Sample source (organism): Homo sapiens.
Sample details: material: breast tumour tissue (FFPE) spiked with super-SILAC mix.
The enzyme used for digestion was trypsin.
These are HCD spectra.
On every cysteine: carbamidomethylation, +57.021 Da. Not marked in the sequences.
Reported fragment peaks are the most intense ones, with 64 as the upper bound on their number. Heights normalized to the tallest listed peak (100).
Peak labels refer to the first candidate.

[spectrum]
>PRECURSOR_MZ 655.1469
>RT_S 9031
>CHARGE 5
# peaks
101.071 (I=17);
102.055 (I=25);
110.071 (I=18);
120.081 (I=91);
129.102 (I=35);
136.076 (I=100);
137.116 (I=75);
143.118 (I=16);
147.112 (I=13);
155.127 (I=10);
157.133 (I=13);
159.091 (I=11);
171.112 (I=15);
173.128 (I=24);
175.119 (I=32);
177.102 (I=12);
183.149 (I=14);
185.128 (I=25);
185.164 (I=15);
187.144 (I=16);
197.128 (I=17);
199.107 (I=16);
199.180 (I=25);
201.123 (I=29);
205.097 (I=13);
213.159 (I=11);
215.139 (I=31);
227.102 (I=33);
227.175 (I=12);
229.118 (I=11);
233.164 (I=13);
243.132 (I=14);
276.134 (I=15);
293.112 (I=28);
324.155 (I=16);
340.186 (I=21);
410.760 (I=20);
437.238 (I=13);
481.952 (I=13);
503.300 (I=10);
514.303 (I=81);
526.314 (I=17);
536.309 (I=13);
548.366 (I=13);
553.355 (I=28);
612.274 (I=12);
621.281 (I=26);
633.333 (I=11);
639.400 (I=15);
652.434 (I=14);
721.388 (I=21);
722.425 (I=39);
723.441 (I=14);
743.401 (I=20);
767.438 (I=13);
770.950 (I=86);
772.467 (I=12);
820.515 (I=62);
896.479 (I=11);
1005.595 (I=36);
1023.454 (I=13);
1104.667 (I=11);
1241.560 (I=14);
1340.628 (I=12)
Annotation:
- 101.071: immonium Q
- 102.055: immonium E
- 110.071: immonium H
- 120.081: immonium F
- 136.076: immonium Y
- 143.118: internal IG-CO
- 171.112: internal IG
- 175.119: y1
- 177.102: a2
- 185.164: internal LV-CO
- 187.144: internal TI-CO
- 197.128: internal VP
- 199.107: internal PE-CO
- 201.123: internal EV-CO
- 205.097: b2
- 213.159: internal LV
- 215.139: internal TI
- 227.102: internal PE
- 229.118: internal EV
- 243.132: internal EL
- 276.134: internal GFA
- 293.112: internal YE
- 324.155: internal PPE
- 340.186: internal PEL
- 410.760: y7 2+
- 437.238: internal PPEL
- 481.952: y13 3+
- 503.300: y9 2+
- 514.303: y14 3+
- 536.309: internal PPELV
- 553.355: y4
- 612.274: b11-H2O 2+
- 621.281: b11 2+
- 722.425: y13 2+
- 770.950: y14 2+
- 820.515: y7
- 1005.595: y9
- 1023.454: b9
- 1104.667: y10
- 1241.560: b11
- 1340.628: b12
Matches:
1) FGRDM(+15.99)ETIGFAVYEVPPELVGQPAVHLKR (confidence 90%)
Elemental formula: C149H231N39O42S